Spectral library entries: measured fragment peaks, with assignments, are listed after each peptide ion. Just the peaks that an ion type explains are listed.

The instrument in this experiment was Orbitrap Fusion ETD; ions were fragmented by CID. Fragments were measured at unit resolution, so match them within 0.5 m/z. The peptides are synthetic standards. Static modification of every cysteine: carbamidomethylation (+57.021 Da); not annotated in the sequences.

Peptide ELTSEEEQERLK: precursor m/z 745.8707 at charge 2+
326.2 2.2% = b3-18; 416.3 7.7% = y3; 528.3 4.7% = y4-17; 542.2 2.7% = b5-18; 545.3 5.5% = y4
574.4 9.0% = y9^2+; 625.0 25.8% = y10^2+; 655.3 2.3% = y5-18; 671.3 5.7% = b6-18; 673.4 10.6% = y5
674.3 4.2% = y5 iso1; 681.5 8.5% = y11^2+; 737.1 100.0% = p-18^2+; 802.4 6.6% = y6; 914.4 3.1% = y7-17
931.4 11.8% = y7; 932.5 7.0% = y7 iso1; 1060.5 5.9% = y8; 1061.5 3.2% = y8 iso1; 1147.5 5.4% = y9
1148.5 4.3% = y9 iso1; 1248.5 4.8% = y10; 1249.5 3.3% = y10 iso1
Match confidence: 99%

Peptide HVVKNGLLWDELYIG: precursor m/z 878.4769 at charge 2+
318.1 5.1% = b3-18; 691.2 5.3% = y6-18; 703.1 20.8% = b12^2+; 748.4 16.5% = b7; 784.7 97.5% = b13^2+
841.1 100.0% = b14^2+; 861.4 33.8% = b8; 862.4 11.8% = b8 iso1; 869.7 34.4% = p-18^2+; 1047.5 13.5% = b9
1162.5 9.2% = b10; 1163.6 5.1% = b10 iso1; 1292.6 6.2% = y11; 1519.7 6.9% = y13
Match confidence: 99%

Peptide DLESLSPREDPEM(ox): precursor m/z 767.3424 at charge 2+
358.2 3.8% = b3; 392.1 14.0% = y3; 427.2 6.8% = b4-18; 445.1 6.2% = b4; 530.3 4.4% = a5
540.2 24.5% = b5-18; 541.2 2.5% = b5-18 iso1; 558.3 14.7% = b5; 618.3 2.3% = y5-18; 627.3 12.5% = b6-18
628.4 3.5% = b6-18 iso1; 636.3 2.9% = y5; 645.3 26.6% = b6; 646.4 4.0% = b6 iso1; 653.4 15.9% = y11^2+
758.2 28.2% = p-18^2+; 792.3 2.2% = y6; 889.3 66.6% = y7; 890.3 11.1% = y7 iso1; 898.4 2.5% = b8
958.3 2.6% = y8-18; 976.4 100.0% = y8; 977.4 20.8% = y8 iso1; 1027.5 3.5% = b9; 1089.4 9.5% = y9
1090.4 2.3% = y9 iso1; 1142.5 24.8% = b10; 1143.5 6.1% = b10 iso1; 1176.5 17.7% = y10; 1177.5 3.9% = y10 iso1
1368.6 7.3% = b12
Match confidence: 99%

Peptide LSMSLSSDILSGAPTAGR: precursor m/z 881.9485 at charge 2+
501.3 100.0% = y5; 502.3 13.1% = y5 iso1; 572.3 17.2% = y6; 573.3 64.3% = y12^2+; 629.3 53.2% = y7
716.4 66.9% = y8; 717.4 18.3% = y8 iso1; 821.4 11.6% = b8; 829.4 37.4% = y9; 830.4 10.3% = y9 iso1
872.6 69.8% = p-18^2+; 934.4 19.1% = b9; 942.5 9.9% = y10; 1029.4 15.1% = b10-18; 1047.5 33.2% = b10
1048.5 16.0% = b10 iso1; 1057.5 12.0% = y11; 1116.5 11.9% = b11-18; 1134.5 40.3% = b11; 1135.5 23.8% = b11 iso1
1144.5 19.9% = y12; 1231.6 25.6% = y13; 1232.6 10.4% = y13 iso1; 1244.6 22.8% = b13-18; 1262.6 69.4% = b13
1263.6 22.2% = b13 iso1; 1531.7 14.6% = b16
Match confidence: 90%

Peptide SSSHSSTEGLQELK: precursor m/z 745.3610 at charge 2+
260.1 10.3% = y2; 371.2 16.8% = a4 or y3-18; 381.1 6.9% = b4-18; 399.2 9.7% = b4; 468.2 14.9% = b5-18
486.2 50.4% = b5; 499.2 7.3% = y4-18; 500.3 8.2% = y4-17; 517.2 9.5% = y4; 555.2 7.1% = b6-18
573.3 9.0% = b6; 605.9 17.3% = y11-18^2+; 614.6 57.5% = y11^2+; 630.4 8.8% = y5; 649.4 18.2% = y12-18^2+
658.4 33.9% = y12^2+; 670.2 24.4% = y6-17; 687.4 43.3% = y6; 736.2 100.0% = p-18^2+; 803.2 18.9% = b8
816.4 11.6% = y7; 917.4 19.3% = y8; 973.3 16.3% = b10; 1004.5 51.4% = y9; 1005.5 8.2% = y9 iso1
1091.5 63.1% = y10; 1092.5 19.4% = y10 iso1; 1101.5 13.7% = b11; 1230.5 22.9% = b12; 1343.6 18.1% = b13
Match confidence: 99%